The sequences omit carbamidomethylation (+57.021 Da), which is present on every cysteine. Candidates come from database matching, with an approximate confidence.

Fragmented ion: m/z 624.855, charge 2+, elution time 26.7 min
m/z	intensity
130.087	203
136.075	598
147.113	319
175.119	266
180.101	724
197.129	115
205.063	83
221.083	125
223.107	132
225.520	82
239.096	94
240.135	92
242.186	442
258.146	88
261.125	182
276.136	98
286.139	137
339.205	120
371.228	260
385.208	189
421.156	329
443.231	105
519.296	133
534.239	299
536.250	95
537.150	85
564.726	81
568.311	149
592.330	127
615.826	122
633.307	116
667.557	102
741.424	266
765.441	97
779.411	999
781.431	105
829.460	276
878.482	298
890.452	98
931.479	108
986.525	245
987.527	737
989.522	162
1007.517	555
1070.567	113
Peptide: LKEVPYCIVK [firm, 99%]
Elemental formula: C58H97N13O15S | Matched intensity: 55% | Precursor neutral mass: 1247.695 Da | Order taken from the database: P5-Y6, I8-V9
Marked peaks:
  147.113 y1
  519.296 y4
  779.411 y6
  878.482 y7
  1007.517 y8
  568.311 y9++
  242.186 b2
  371.228 b3
  890.452 b7
  130.087 y1-NH3
  989.522 y8-H2O
  197.129 internal VP
  240.135 internal KE-H2O
  258.146 internal KE
  261.125 internal PY
  421.156 internal PYC
  534.239 internal PYCI
  536.250 internal YCIV
  633.307 internal PYCIV
  136.075 immonium Y

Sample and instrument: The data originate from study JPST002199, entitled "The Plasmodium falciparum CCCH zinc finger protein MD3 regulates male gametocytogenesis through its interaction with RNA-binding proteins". Proteins were digested with trypsin. Fragmentation was carried out by HCD.